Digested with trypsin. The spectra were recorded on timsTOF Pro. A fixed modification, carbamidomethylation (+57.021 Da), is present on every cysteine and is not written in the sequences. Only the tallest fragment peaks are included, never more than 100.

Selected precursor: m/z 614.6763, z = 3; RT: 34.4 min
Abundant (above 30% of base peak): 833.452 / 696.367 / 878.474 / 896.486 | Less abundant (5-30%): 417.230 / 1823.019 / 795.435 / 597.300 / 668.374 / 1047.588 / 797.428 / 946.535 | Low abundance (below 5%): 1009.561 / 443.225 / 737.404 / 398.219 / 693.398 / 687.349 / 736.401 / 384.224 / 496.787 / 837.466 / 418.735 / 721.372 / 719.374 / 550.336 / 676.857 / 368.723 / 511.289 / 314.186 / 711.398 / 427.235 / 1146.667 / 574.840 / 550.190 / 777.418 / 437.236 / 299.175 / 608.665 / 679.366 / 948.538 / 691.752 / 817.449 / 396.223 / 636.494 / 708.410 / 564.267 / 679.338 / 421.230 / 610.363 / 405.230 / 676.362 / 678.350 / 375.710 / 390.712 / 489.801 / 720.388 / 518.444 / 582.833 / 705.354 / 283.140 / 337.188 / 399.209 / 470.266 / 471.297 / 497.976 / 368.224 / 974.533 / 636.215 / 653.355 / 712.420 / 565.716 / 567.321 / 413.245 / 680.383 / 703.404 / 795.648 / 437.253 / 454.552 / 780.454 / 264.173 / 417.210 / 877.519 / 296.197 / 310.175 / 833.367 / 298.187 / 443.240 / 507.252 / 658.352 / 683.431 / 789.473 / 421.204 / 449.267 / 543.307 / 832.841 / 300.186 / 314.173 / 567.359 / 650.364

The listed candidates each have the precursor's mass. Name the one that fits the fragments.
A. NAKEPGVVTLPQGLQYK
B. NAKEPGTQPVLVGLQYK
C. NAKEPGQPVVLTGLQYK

A fits best.

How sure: 99%
Assignments: [(833.452, "y_7"), (696.367, "b_7"), (878.474, "b_9-H2O"), (896.486, "b_9"), (417.230, "y_7^2"), (795.435, "b_8"), (597.300, "b_6"), (668.374, "a_7"), (1047.588, "y_9"), (946.535, "y_8"), (1009.561, "b_10"), (443.225, "b_4"), (398.219, "b_8^2"), (687.349, "internal PQGLQY"), (736.401, "y_6"), (719.374, "y_6-NH3"), (314.186, "b_3"), (777.418, "b_8-H2O"), (608.665, "precursor-H2O^3"), (396.223, "internal LPQG"), (679.338, "b_7-NH3"), (678.350, "b_7-H2O"), (283.140, "internal PQG"), (310.175, "y_2"), (421.204, "y_3-NH3")]